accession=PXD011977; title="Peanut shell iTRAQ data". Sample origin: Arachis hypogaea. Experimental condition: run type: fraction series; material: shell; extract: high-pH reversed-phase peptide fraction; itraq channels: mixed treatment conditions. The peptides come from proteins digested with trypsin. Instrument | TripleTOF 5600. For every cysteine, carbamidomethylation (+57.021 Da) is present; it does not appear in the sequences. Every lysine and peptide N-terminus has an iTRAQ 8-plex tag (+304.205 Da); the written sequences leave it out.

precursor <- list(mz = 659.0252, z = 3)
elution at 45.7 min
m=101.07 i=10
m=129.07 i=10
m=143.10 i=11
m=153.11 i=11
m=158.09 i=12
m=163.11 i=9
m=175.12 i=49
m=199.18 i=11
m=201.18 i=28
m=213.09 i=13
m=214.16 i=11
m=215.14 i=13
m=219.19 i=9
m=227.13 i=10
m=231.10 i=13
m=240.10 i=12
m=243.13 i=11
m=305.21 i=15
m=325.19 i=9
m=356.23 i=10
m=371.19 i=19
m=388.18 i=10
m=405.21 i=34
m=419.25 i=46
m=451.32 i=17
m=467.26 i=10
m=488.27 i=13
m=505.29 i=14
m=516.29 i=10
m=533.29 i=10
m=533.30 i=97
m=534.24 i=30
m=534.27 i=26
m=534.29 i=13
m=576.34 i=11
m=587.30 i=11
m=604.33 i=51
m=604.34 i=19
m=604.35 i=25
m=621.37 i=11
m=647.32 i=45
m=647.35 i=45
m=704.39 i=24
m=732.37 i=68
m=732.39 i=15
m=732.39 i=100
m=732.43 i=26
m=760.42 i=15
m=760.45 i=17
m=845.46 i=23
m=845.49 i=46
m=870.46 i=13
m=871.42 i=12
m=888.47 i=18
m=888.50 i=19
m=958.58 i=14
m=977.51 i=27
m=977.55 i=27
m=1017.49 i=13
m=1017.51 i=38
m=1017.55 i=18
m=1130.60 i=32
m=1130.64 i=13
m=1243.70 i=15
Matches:
#1 NNAQILEQLLETER - 99%
Modifications: only the fixed ones
Calculated mass: 1974.0689 Da
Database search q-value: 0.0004
Residues the ladder does not order: T12-E13
Fragment matches:
175.12 → y1
405.21 → y3
534.24 → y4
647.35 → y5
760.42 → y6
888.47 → y7
1017.51 → y8
1130.60 → y9
1243.70 → y10
419.25 → b1
533.30 → b2
604.34 → b3
732.39 → b4
845.49 → b5
158.09 → y1-NH3
388.18 → y3-NH3
870.46 → y7-H2O
587.30 → b3-NH3
576.34 → a3
213.09 → int ET-H2O
231.10 → int ET
371.19 → int LEQ